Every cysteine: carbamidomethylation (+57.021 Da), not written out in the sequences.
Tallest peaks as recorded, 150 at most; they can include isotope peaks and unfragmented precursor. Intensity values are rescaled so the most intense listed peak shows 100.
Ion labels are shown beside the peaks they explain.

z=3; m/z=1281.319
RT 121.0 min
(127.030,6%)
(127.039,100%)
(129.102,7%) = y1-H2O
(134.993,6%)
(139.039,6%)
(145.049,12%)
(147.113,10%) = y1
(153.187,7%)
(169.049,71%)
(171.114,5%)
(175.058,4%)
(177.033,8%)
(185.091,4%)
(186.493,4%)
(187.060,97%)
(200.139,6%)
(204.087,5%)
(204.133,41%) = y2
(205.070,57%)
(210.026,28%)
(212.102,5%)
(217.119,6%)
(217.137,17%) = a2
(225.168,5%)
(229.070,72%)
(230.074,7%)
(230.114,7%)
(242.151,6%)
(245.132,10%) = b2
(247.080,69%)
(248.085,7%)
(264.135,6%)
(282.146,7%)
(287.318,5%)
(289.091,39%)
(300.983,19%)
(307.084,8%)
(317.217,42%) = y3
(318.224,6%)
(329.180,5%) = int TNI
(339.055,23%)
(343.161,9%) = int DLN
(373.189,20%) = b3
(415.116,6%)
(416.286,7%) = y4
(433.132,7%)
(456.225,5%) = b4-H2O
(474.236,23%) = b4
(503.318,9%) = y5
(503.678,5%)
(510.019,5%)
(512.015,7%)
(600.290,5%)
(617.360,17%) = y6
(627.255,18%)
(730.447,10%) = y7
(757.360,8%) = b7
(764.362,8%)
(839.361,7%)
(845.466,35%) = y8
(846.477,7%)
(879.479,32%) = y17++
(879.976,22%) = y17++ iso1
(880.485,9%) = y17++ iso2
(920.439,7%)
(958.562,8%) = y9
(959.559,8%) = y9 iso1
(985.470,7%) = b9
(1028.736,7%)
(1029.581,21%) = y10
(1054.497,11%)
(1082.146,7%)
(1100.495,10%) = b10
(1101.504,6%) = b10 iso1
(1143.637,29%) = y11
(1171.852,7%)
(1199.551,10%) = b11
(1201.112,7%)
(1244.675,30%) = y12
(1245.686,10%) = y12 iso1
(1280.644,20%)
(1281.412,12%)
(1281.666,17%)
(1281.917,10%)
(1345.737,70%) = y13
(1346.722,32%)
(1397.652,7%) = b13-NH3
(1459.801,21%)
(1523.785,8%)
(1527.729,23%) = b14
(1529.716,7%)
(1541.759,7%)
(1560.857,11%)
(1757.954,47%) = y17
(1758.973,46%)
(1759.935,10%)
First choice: MIQTPDADLDVTNIIQADEPTTLTTNALDLNSVLGK selected as M+1 (85%)
Mods: none; Elemental formula: C164H274N42O61S; Intensity explained: 38%; Observed mass: 3840.935 Da (M+1 peak); Order not shown by the fragments: M1-I2, P5-A7, D8-L9, T12-I14, I15-E19, P20-L23

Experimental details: The biological source of the sample is Homo sapiens. Recorded for this sample: strain: HEK293; material: cells; method: affinity purification LC-MS/MS, Q Exactive. The proteins had been digested by trypsin. Fragmentation mode: HCD.